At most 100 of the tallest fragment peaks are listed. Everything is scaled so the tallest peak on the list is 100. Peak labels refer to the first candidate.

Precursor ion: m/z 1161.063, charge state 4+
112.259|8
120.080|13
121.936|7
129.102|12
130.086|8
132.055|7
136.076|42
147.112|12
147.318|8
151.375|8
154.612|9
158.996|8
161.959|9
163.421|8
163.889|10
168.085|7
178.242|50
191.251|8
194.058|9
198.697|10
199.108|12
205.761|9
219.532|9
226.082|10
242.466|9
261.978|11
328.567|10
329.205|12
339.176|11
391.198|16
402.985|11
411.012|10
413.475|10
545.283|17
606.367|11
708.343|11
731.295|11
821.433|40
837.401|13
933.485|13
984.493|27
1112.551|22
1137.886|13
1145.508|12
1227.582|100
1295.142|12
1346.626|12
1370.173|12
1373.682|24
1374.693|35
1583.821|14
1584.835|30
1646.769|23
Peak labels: 147.11 y1 | 1295.14 y22++ | 545.28 b4 | 708.34 b5 | 821.43 b6 | 984.49 b7 | 1112.55 b8 | 1227.58 b9 | 129.10 y1-H2O | 130.09 y1-NH3 | 120.08 F immonium | 136.08 Y immonium
Potential peptides:
* RPYQYLYQDPTGYIFM(ox)NQETFEQIPIPLHQITGADYM(ox)K	60%
Neutral mass: 4640.223 Da

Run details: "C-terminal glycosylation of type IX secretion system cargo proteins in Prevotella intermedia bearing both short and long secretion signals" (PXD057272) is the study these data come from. The sample analysed here came from Prevotella intermedia ATCC 25611 = DSM 20706. The study characterises C-terminal glycosylation and signal cleavage of type IX secretion system cargo proteins in Prevotella intermedia, which carry short or long C-terminal signal domains. Membrane and outer membrane vesicle fractions were partially deglycosylated, separated by SDS-PAGE into gel segments and analysed by LC-MS/MS; culture fluid proteins below 10 kDa were analysed to locate cleavage sites. Experimental condition: strain: ATCC 25611; medium: brain-heart infusion and tryptic soy broth with hemin, vitamin K and cysteine; time: 24 h growth. The protease used was trypsin. Acquisition instrument: Orbitrap Fusion Lumos.